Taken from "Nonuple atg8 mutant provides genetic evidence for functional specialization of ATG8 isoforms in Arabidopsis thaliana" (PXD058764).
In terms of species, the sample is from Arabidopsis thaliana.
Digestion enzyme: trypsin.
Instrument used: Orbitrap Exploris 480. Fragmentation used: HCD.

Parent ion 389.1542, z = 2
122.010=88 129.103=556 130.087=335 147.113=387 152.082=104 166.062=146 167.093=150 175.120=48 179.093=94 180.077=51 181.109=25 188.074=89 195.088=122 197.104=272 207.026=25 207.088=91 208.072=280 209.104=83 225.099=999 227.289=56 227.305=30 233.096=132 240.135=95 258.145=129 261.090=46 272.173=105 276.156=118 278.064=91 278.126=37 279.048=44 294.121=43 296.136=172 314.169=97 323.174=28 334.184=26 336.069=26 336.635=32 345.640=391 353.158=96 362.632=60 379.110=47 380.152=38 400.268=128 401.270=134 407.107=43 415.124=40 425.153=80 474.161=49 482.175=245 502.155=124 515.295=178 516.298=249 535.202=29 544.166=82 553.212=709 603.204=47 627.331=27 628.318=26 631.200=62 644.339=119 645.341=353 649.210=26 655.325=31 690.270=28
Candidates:
  SHAGC[+45.9877]EK | 99%
Modifications: methylthio (MMTS) blocking on C5 | Chemical formula: C29H48N10O11S2 | Monoisotopic mass: 776.2945 Da | Error: -0.9 ppm | Cleavages seen: 6 of 6 | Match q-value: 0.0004 | Protein's organism: Bos taurus | Observed mass: 776.294 Da | Cleavage: one end was not made by the enzyme | Residues the ladder does not order: none
Assignments:
- b2, 225.099
- y5, 553.212
- y1-H2O, 129.103
- y6++, 345.640
- y1, 147.113
- y1-NH3, 130.087
- a2, 197.104
- y4, 482.175
- b3, 296.136
- y2-H2O, 258.145
- b5, 502.155
- y2, 276.156
- b4, 353.158
- b2-H2O, 207.088
- internal-AGC[+45.9877], 278.064
- internal-HA, 209.104
- y3, 425.153
- b6, 631.200
- a5, 474.161
- a6, 603.204
- internal-C[+45.9877]E, 279.048
- internal-AGC[+45.9877]E, 407.107
- internal-HAGC[+45.9877], 415.124
- prec-H2O++, 380.152
- b3-H2O, 278.126
- y6-H2O++, 336.635
- y5-H2O, 535.202
- y6, 690.270
- internal-GC[+45.9877]E, 336.069
- internal-HA-CO, 181.109
- internal-GC[+45.9877], 207.026